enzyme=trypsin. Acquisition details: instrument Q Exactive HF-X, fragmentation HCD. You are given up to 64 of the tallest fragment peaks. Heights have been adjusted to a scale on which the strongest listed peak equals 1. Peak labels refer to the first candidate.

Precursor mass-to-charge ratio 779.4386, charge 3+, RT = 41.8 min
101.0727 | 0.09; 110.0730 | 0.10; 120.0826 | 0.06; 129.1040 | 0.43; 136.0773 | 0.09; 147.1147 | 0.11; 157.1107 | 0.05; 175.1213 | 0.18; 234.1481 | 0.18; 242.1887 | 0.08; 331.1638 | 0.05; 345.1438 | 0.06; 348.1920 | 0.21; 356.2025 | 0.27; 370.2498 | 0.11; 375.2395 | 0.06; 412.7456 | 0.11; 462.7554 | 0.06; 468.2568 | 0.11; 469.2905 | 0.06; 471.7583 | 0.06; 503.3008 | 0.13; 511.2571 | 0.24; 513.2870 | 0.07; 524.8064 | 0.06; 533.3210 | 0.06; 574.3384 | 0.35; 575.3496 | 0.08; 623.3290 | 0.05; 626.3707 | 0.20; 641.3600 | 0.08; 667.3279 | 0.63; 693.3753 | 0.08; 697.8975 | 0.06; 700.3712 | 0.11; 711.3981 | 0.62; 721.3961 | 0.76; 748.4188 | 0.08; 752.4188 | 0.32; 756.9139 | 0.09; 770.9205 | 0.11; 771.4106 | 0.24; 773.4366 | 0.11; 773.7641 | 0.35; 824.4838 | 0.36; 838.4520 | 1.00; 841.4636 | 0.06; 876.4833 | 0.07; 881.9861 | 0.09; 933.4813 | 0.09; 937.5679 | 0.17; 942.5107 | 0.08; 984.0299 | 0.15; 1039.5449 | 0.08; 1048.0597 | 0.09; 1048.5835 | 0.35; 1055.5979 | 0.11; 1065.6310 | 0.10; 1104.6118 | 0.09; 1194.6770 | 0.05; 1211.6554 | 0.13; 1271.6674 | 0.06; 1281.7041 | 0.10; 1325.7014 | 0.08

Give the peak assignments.
y1 +R 175.1213, y3 +TV 375.2395, y4 +Q 503.3008, y5 +A 574.3384, y6 +H 711.3981, y6(2+) 356.2025, y7 +I 824.4838, y7(2+) 412.7456, y8 +L 937.5679, y8(2+) 469.2905, y9 +Q 1065.6310, y9(2+) 533.3210, y10 +E 1194.6770, y11 +S 1281.7041, y11(2+) 641.3600, y12(2+) +L 697.8975, y13(2+) +T 748.4188, y15(2+) +QQ 876.4833, y17(2+) +SQ 984.0299, y18(2+) +Q 1048.0597, y19(2+) +L 1104.6118, b2 +KL 242.1887, b3 +Q 370.2498, b7 841.4636, b8 +T 942.5107, b8(2+) 471.7583, b9 +L 1055.5979, b11 +SE 1271.6674, b12(2+) +Q 700.3712, b13(2+) +L 756.9139, b15(2+) +IH 881.9861, y1-18 157.1107, y9-17(2+) 524.8064, y18-17(2+) 1039.5449, b8-18(2+) 462.7554, parent-18(3+) 773.4366, parent-17(3+) 773.7641, int SEQ 345.1438, Imm-Q 101.0727, Imm-H 110.0730

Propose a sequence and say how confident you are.
KLQSQQQTLSEQLIHAQTVR [99%]
Probable co-eluting peptide: RQEVLPDPIYNSK, 2+, precursor 779.93. Ions: y1 147.1147, y2 234.1481, y3 348.1920, y4 511.2571, b4 513.2870, b5 626.3707, y6 721.3961, b7 838.4520, y8 933.4813, b10 1211.6554, b11 1325.7014